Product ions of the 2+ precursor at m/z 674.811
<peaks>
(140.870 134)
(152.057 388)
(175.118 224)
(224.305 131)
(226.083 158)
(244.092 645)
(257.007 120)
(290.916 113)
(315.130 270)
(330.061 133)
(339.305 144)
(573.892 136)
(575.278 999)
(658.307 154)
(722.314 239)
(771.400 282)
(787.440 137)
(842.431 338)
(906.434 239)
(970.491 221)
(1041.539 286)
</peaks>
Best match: DQAQALM[+15.9949]PSSER
Match confidence: high
PTMs: oxidation on M7
Formula: C53H89N17O22S
Backbone bonds with an ion: 6 of 11
Protein match: Bifunctional protein: pyrimidine operon regulatory protein/uracil phosphoribosyltransferase (UPRTase) (pyrR, Q1LJR2)
Protein's organism: Cupriavidus metallidurans
Measured neutral mass: 1347.607 Da
Order not shown by the fragments: D1-Q2, A5-L6, P8-E11
Assigned peaks: 175.118 (y1) | 226.083 (b2-H2O) | 244.092 (b2) | 315.130 (b3) | 575.278 (y5) | 722.314 (y6) | 771.400 (y7-CH4SO) | 842.431 (y8-CH4SO) | 906.434 (y8) | 970.491 (y9-CH4SO)

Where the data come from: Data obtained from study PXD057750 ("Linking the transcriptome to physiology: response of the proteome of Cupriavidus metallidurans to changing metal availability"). Sample source (organism): Cupriavidus metallidurans CH34. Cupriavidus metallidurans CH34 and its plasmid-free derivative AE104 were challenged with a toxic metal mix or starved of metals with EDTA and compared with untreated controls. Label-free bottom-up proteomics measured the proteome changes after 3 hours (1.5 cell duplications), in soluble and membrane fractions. The sample: medium: Tris-buffered mineral salt medium with sodium gluconate. The peptides come from proteins digested with trypsin. Instrument: Orbitrap Exploris 480 (fragmentation by HCD).